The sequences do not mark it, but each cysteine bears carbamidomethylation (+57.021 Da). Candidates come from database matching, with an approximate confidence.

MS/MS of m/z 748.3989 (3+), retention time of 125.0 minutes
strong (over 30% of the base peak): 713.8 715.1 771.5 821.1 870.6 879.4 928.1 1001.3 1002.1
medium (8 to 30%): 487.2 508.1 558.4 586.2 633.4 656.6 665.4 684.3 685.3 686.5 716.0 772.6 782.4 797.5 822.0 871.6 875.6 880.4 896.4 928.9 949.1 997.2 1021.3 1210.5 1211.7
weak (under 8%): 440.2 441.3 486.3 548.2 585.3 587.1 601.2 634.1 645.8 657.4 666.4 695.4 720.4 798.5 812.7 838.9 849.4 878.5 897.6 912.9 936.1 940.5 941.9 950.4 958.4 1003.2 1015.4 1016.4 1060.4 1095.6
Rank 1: QLFDVVIVQADK(+8)PSFFTDR(+10) [very strong]
PTMs: a heavy SILAC label on K12 and a heavy SILAC label on R19; Elemental formula: C91[13C]12H157N19[15N]6O30; Mass error: -0.2 ppm; Intensity explained: 55%; Bond coverage: 12 of 18; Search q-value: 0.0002; Source protein: 5'-nucleotidase domain-containing protein 2 (NT5DC2, Q9H857); Stretches of unproven order: Q1-L2, Q9-D11, F16-R19
Peaks accounted for:
ion	m/z
y4	548.2
y5	695.4
y6	782.4
y7	879.4
y7++	440.2
y8	1015.4
y11++	665.4
y12++	715.1
y13++	771.5
y14++	821.1
y15++	870.6
y16++	928.1
y17++	1001.3
b4-H2O	486.3
b4-NH3	487.2
b5-H2O	585.3
b5-NH3	586.2
b6-H2O	684.3
b7-H2O	797.5
b8-H2O	896.4
b10-H2O	1095.6
b11-H2O	1210.5
b5-NH3 iso1	587.1
y7 iso1	880.4
b11-H2O iso1	1211.7

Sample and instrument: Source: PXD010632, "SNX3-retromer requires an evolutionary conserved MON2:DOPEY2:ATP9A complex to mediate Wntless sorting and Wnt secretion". Sample organism: Homo sapiens. The study identifies interaction partners of the retromer-associated sorting nexin SNX3 in human cells to understand how SNX3-retromer sorts the Wnt chaperone Wntless. GFP, GFP-SNX3 and GFP-SNX12 expressing RPE-1 cells were SILAC-labelled, immunoisolated with GFP traps, pooled and analysed together in one multiplexed LC-MS/MS dataset. Recorded for this sample: strain: RPE-1; material: cell lysate; extract: GFP nanotrap immunoprecipitation; silac channels: GFP (light), GFP-SNX3 (medium), GFP-SNX12 (heavy). Proteolysis: trypsin. Spectra were acquired by CID fragmentation; the instrument was LTQ Orbitrap Velos. Fragment masses are of low resolution, good to about 0.5 m/z.